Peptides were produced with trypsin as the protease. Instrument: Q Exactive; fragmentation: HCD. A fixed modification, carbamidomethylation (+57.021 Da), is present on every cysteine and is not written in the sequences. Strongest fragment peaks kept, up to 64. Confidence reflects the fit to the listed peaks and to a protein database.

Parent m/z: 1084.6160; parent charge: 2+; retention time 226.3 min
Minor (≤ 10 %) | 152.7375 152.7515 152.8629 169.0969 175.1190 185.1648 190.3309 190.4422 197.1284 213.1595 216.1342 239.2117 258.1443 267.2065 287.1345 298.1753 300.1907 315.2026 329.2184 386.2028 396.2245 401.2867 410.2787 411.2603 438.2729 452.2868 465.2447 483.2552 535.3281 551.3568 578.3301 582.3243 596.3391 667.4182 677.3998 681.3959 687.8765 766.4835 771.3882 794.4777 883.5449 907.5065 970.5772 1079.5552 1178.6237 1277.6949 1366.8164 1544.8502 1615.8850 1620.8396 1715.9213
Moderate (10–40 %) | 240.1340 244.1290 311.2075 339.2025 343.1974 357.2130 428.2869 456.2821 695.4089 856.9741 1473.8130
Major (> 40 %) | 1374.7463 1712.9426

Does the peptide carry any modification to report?
No.

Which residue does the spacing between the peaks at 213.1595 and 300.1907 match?
Here the gap is 87.0312, a match for serine (S) with its residue mass of 87.0320.

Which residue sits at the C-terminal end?
Arginine, symbol R.

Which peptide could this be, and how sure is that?
1. IVSGVPAAVPVVGDFMVELLR, very strong

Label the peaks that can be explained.
y1 at 175.1190, y3 at 401.2867, y7 at 907.5065, y9 at 1079.5552, y10 at 1178.6237, y11 at 1277.6949, y12 at 1374.7463, y12++ at 687.8765, y13 at 1473.8130, y14 at 1544.8502, y15 at 1615.8850, y16 at 1712.9426, y16++ at 856.9741, b2 at 213.1595, b3 at 300.1907, b4 at 357.2130, b5 at 456.2821, b8 at 695.4089, b9 at 794.4777, b4-H2O at 339.2025, b5-H2O at 438.2729, b6-H2O at 535.3281, b8-H2O at 677.3998, a2 at 185.1648, a4 at 329.2184, a5 at 428.2869, a8 at 667.4182, a9 at 766.4835, internal-PA at 169.0969, internal-VP at 197.1284, internal-PAA at 240.1340, internal-VSG at 244.1290, internal-VSGV at 343.1974

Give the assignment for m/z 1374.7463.
The m/z 1374.7463 peak is y12, meaning the last 12 residues (PVVGDFMVELLR), charge 1+.

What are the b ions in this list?
b2, b3, b4, b5, b8 and b9.

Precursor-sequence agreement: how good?
The computed m/z is 1084.6110; the error is therefore +4.6 ppm.

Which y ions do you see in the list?
y1, y3, y7, y9, y10, y11, y12, y13, y14, y15 and y16.